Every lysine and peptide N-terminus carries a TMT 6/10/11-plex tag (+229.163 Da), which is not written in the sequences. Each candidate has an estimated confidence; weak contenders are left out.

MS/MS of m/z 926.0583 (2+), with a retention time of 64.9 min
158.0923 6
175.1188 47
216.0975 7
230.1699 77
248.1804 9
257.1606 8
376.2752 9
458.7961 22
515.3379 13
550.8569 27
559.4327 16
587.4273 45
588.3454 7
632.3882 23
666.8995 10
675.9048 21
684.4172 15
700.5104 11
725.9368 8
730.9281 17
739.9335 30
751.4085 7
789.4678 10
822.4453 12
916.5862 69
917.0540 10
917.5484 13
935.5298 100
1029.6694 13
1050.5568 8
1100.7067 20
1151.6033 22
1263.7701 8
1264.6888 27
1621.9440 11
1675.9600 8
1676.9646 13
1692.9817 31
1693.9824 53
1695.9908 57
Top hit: KITDIAYSQVVR
Confidence: high
Alternatives: -
Modified residues: only the fixed ones | Theoretical neutral mass: 1850.1031 Da | Precursor error: -0.6 ppm | Bond coverage: 11 of 11 | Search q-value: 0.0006 | Organism: Drosophila melanogaster | Order taken from the database: none
Ions assigned: y1-NH3+ at 158.0923; y1+ at 175.1188; int SQ at 216.0975; intact tag at 230.1699; y2-NH3+ at 257.1606; b6++ at 550.8569; a1+ at 559.4327; b1+ at 587.4273; y5+ at 588.3454; b7++ at 632.3882; b8-H2O++ at 666.8995; b8++ at 675.9048; b2+ at 700.5104; b9-H2O++ at 730.9281; b9++ at 739.9335; y6+ at 751.4085; b10++ at 789.4678; y7+ at 822.4453; b4+ at 916.5862; precursor-H2O++ at 917.0540; precursor-NH3++ at 917.5484; y8+ at 935.5298; b5+ at 1029.6694; y9+ at 1050.5568; b6+ at 1100.7067; y10+ at 1151.6033; b7+ at 1263.7701; y11+ at 1264.6888

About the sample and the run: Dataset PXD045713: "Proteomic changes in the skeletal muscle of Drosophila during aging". Biological source: Drosophila melanogaster. Experimental condition: run type: fraction series; strain: w1118; material: thorax (skeletal muscle), male; mixed conditions: age 1 week and 8 weeks; fraction: 7. The proteins underwent trypsin digestion. Data were collected with HCD fragmentation on Orbitrap Fusion.